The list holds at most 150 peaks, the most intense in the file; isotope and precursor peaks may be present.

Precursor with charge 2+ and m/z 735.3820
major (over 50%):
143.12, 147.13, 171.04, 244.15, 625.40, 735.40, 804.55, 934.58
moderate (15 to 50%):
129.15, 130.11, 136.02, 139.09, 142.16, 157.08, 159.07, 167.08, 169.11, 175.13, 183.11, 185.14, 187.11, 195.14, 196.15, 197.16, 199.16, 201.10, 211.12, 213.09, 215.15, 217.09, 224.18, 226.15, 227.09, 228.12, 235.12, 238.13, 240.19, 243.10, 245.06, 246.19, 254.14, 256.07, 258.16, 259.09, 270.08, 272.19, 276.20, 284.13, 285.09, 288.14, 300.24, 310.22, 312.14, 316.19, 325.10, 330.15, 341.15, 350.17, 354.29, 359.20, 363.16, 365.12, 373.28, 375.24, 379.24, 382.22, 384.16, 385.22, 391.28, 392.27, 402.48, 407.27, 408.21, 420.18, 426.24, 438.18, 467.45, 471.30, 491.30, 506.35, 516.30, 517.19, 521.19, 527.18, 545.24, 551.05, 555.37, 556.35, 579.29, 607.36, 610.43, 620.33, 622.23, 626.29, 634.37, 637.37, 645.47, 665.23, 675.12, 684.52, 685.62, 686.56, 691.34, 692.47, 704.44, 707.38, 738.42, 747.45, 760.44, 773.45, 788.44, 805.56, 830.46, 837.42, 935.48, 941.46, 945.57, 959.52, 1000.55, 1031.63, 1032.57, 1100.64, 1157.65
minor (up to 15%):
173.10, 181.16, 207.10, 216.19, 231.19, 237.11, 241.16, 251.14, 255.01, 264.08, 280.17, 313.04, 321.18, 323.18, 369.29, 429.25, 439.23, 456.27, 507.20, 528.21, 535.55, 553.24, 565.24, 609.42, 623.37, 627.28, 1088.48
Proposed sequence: LTGS(+79.97)PPVLPHFPK - very high
Mods: phosphorylation on S4 | Chemical formula: C67H105N16O19P | Monoisotopic mass: 1468.7480 Da | Source protein: GRB2-associated and regulator of MAPK protein 2 (Garem2, Q6PAJ3) | Protein positions: 506-518 | Organism: Mus musculus | Order taken from the database: L1-T2, P9-H10, F11-P12
Assigned peaks:
- y1, 147.13
- y3, 391.28
- y5, 625.40
- y6, 738.42
- y7, 837.42
- y8, 934.58
- y9, 1031.63
- y9²⁺, 516.30
- b2, 215.15
- b3, 272.19
- y1-H2O, 129.15
- y2-H2O, 226.15
- y3-H2O, 373.28
- y5-H2O, 607.36
- y10-H3PO4, 1100.64
- y10-H3PO4²⁺, 551.05
- y11-H3PO4, 1157.65
- b3-H2O, 254.14
- b4-H3PO4, 341.15
- b5-H3PO4, 438.18
- b7-H3PO4, 634.37
- b8-H3PO4, 747.45
- a2, 187.11
- y2 or a3, 244.15
- prec-H3PO4²⁺, 686.56
- y5+i, 626.29
- y8+i, 935.48

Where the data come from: The origin of the sample is Mus musculus. Data were collected on Orbitrap Fusion Lumos. Fragments were measured at unit resolution, so match them within 0.5 m/z.